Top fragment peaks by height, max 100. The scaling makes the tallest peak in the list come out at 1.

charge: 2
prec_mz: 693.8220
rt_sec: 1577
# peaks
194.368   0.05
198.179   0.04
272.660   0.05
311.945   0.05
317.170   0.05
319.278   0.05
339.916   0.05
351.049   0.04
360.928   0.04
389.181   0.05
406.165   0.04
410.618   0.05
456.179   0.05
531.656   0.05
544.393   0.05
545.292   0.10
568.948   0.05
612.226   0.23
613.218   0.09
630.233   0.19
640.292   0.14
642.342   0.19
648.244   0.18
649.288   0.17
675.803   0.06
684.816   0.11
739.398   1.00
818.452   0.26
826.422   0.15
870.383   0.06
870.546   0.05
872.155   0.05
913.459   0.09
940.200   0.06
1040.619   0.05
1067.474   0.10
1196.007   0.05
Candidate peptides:
  TGEDASSPPPKTEA - 90%
Formula: C57H91N15O25 | Bonds covered: 6 of 13 | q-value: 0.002 | Order not fixed by the main ion series: T1-A5, P10-E13
Peaks accounted for: 456.179 (b5-H2O); 545.292 (y5); 630.233 (b7-H2O); 640.292 (b13-H2O++); 642.342 (y6); 648.244 (b7); 649.288 (b13++); 684.816 (precursor-H2O++); 739.398 (y7); 826.422 (y8); 913.459 (y9)

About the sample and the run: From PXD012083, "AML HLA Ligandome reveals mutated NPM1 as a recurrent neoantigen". Material from Homo sapiens was analysed. Cell lysis, HLA class I capture with W6/32 or HLA-DR capture with L243 on Protein A Sepharose, acetic acid elution, MWCO filtration, C18 StageTip desalting; nanoLC-MS/MS on in-house C18 columns, Orbitrap Elite (patients) or Fusion Lumos (cell lines). Sample conditions: material: peripheral blood mononuclear cells; clinical group: acute myeloid leukemia; extract: HLA-bound peptides (immunoprecipitation). Measurement was carried out with no protease digestion. Peptides were fragmented with CID.